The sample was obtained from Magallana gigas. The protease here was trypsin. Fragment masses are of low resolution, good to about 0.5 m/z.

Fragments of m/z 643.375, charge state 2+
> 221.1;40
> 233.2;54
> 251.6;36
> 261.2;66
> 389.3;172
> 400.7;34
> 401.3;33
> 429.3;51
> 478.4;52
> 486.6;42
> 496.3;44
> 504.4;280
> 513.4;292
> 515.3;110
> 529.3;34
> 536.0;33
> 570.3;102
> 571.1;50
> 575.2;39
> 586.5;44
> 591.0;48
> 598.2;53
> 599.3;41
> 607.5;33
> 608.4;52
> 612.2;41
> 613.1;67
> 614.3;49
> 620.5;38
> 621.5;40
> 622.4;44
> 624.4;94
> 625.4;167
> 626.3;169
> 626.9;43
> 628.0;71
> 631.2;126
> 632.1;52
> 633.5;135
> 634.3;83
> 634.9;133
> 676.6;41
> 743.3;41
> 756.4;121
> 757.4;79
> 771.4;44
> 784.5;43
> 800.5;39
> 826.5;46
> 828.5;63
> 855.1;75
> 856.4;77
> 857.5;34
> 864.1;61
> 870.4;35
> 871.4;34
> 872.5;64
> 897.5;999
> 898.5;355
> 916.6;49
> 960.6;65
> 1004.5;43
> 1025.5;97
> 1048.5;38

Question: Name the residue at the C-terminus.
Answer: Arginine (R).

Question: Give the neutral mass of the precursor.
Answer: It comes to 1284.735 Da, via (m/z − 1.00728) × 2.

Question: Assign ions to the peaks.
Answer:
- 233.2: a2
- 261.2: b2
- 389.3: b3
- 401.3: y3
- 513.4: y8 2+
- 515.3: y4
- 771.4: b6
- 800.5: y6
- 897.5: y7
- 898.5: y7 isotope
- 1025.5: y8

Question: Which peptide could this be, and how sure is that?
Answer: {"LFQPWVNLLR": "99%"}

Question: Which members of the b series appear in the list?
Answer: b2, b3 and b6.

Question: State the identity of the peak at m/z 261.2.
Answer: The peak at m/z 261.2 is b2: the first 2 residues (LF), charge 1+.

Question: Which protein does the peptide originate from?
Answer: E3 ubiquitin-protein ligase CBL (A0A8W8KUE0), residues 232 to 241 (not unique: other genes encoding it, 4).

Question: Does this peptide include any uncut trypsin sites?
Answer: No, none.